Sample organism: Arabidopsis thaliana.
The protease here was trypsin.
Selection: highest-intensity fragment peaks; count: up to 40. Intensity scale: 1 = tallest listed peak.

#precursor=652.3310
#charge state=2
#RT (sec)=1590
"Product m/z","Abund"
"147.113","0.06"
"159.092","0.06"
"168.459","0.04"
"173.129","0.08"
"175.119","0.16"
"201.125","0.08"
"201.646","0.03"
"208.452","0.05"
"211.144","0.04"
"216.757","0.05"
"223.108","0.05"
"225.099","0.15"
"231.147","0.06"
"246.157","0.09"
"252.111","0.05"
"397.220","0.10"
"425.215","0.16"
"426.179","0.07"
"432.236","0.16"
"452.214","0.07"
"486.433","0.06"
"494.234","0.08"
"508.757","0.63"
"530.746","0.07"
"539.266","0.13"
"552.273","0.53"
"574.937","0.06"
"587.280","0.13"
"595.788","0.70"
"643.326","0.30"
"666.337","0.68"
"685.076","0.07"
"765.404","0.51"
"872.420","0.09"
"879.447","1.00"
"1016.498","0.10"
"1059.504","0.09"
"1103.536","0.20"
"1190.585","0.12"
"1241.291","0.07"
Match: ISSHNVAYWAR
Reliability: 99%
PTMs: none
Molecular formula: C59H86N18O16
Precursor error: +0.4 ppm
Matched intensity: 84%
Cleavages seen: 9 of 10
Observed mass: 1302.647 Da
Peptide ends: one end was not made by the enzyme
Stretches of unproven order: A7-Y8
Peak annotations:
| m/z | ion |
|---|---|
| 159.092 | immonium W |
| 173.129 | a2 |
| 175.119 | y1 |
| 201.125 | b2 |
| 225.099 | internal SH |
| 246.157 | y2 |
| 252.111 | internal HN |
| 397.220 | a4 |
| 425.215 | b4 |
| 432.236 | y3 |
| 508.757 | y8 2+ |
| 552.273 | y9 2+ |
| 587.280 | y10-NH3 2+ |
| 595.788 | y10 2+ |
| 643.326 | prec-H2O 2+ |
| 666.337 | y5 |
| 765.404 | y6 |
| 872.420 | b8 |
| 879.447 | y7 |
| 1016.498 | y8 |
| 1103.536 | y9 |
| 1190.585 | y10 |